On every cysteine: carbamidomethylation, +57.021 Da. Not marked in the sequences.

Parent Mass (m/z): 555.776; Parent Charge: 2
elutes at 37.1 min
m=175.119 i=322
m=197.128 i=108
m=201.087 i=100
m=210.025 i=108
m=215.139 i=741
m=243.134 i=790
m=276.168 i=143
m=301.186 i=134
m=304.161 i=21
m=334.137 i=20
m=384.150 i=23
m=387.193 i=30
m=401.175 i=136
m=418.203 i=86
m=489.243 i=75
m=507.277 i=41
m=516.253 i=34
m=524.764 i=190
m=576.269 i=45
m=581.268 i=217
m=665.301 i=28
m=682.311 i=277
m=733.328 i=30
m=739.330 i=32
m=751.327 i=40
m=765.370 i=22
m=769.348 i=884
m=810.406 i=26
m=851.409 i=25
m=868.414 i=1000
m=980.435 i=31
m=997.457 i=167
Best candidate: LEVSTYNER
Estimated confidence: secure
Mods: none | Theoretical neutral mass: 1109.5353 Da | Matched intensity: 79% | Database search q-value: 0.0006 | Peptide ends: one end was not made by the enzyme | Order taken from the database: none
Fragment annotation:
m/z 175.119: y1
m/z 215.139: a2
m/z 243.134: b2
m/z 304.161: y2
m/z 401.175: y3-NH3
m/z 418.203: y3
m/z 581.268: y4
m/z 682.311: y5
m/z 769.348: y6
m/z 868.414: y7
m/z 980.435: y8-NH3
m/z 997.457: y8

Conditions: The sample was sourced from Salmo salar. The peptides result from digestion with trypsin. Source instrument: Q Exactive.